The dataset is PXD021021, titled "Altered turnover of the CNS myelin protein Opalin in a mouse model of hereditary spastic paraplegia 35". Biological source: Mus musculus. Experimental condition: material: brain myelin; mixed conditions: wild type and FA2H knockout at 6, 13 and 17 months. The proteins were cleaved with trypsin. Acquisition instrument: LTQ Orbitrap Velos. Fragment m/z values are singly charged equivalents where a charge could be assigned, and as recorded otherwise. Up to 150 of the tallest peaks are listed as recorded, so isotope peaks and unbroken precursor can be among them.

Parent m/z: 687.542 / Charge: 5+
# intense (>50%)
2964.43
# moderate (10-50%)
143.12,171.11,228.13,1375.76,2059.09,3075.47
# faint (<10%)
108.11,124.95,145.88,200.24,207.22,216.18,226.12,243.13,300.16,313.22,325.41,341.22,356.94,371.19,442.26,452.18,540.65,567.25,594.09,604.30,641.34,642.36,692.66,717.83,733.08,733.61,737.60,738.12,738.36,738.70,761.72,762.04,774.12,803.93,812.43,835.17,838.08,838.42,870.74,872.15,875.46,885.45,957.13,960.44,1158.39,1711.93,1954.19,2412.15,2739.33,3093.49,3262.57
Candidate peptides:
  VAGLEPQDLVEAHGTFYTSHC[Propionamide]VNTSC[Propionamide]RK[TMT6plex] (high, 90%)
Mods: propionamide on C21, propionamide on C26 and a TMT 6/10/11-plex tag on K28
Molecular formula: C145[13C]4H234N41[15N]O47S2
Calculated mass: 3432.6757 Da
Explained intensity: 54%
Bonds covered: 8 of 27
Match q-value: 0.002
Protein's organism: Mus musculus
Measured neutral mass: 3432.674 Da
Order taken from the database: V1-A2, P6-Q7, D8-V10, E11-F16, Y17-H20, C21-K28
Fragment matches: a2 (143.12); b2 (171.11); int PQ (226.12); b3 (228.13); int GLE (300.16); a4 (313.22); b4 (341.22); y8++ (641.34); y12++ (885.45); y18 (2412.15); y21 (2739.33); y23 (2964.43); y24-H2O (3075.47); y24 (3093.49)